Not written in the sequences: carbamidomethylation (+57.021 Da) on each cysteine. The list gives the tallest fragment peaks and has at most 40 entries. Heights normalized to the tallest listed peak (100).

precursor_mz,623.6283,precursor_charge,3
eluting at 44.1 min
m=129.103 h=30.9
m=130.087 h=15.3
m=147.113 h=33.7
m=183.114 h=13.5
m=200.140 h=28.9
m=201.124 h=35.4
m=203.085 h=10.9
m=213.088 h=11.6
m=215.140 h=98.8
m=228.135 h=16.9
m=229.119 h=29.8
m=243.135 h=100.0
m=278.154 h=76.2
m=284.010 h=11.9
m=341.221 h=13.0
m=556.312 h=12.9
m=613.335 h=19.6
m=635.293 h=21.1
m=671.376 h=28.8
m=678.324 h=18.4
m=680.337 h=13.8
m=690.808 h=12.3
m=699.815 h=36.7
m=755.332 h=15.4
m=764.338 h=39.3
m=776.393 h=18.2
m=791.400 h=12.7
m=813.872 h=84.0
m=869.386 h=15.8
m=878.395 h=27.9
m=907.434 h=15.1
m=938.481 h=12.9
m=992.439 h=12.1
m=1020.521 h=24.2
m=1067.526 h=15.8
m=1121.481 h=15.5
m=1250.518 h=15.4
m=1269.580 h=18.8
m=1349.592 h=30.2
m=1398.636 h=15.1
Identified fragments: 147.113 y1, 278.154 y2, 678.324 y5, 938.481 y7, 1067.526 y8, 1269.580 y10, 635.293 y10 2+, 1398.636 y11, 699.815 y11 2+, 764.338 y12 2+, 813.872 y13 2+, 878.395 y14 2+, 243.135 b2, 129.103 y1-H2O, 130.087 y1-NH3, 690.808 y11-H2O 2+, 755.332 y12-H2O 2+, 869.386 y14-H2O 2+, 215.140 a2, 201.124 internal EV-CO, 229.119 internal EV
Ranked matches:
- IEVEESDEFIREDMK [0.99]
PTMs: none
Monoisotopic mass: 1867.8510 Da
Matched intensity: 70%
Bond coverage: 10 of 14
Protein: Stromal interaction molecule 2 (STIM2, Q9P246)
Neutral mass: 1867.863 Da
Order taken from the database: S6-D7, F9-I10, R11-D13

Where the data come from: The sample derives from Homo sapiens. Peptides were fragmented with HCD.